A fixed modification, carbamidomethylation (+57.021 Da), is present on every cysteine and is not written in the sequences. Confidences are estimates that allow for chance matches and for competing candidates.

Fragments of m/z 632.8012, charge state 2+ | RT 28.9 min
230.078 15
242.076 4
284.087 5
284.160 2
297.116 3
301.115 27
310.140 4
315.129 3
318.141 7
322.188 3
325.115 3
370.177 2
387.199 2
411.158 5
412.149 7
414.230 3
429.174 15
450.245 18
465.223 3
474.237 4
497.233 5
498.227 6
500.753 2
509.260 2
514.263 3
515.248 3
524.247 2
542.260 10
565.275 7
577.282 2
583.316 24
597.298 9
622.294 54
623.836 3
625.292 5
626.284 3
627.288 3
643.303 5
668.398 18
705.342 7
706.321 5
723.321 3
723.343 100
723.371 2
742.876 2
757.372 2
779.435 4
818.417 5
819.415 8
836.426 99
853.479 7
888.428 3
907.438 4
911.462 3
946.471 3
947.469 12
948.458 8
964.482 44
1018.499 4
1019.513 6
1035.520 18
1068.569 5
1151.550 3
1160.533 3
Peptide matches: {"NDAQLTGDQFR": 0.99}
Modified residues: none | Elemental formula: C52H81N17O20 | Precursor mass error: +2.7 ppm | Cleavages seen: 8 of 10 | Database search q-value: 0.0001 | Measured neutral mass: 1263.588 Da | Residues the ladder does not order: N1-D2, F10-R11
Peak annotations:
- 230.08: b2
- 284.09: b3-NH3
- 301.12: b3
- 315.13: internal DAQ
- 322.19: y2
- 411.16: b4-H2O
- 412.15: b4-NH3
- 429.17: b4
- 450.25: y3
- 474.24: y8-NH3++
- 509.26: y9-H2O++
- 514.26: a5
- 524.25: b5-H2O
- 542.26: b5
- 565.28: y4
- 622.29: y5
- 625.29: b6-H2O
- 626.28: b6-NH3
- 643.30: b6
- 705.34: y6-H2O
- 706.32: y6-NH3
- 723.34: y6
- 818.42: y7-H2O
- 836.43: y7
- 946.47: y8-H2O
- 947.47: y8-NH3
- 964.48: y8
- 1018.50: y9-NH3
- 1035.52: y9
Looks chimeric with: VPSQGQPPDIVK, 2+, precursor 632.85. Ions: b3 284.16, b6 597.30, y6 668.40, y8 853.48, b10 1019.51, y10 1068.57

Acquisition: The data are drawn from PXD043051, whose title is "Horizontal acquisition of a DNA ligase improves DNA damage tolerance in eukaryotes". The sample analysed here came from Adineta vaga. Recorded for this sample: material: whole animal soluble protein extract. Enzyme used for proteolysis: trypsin. Instrument: timsTOF Pro.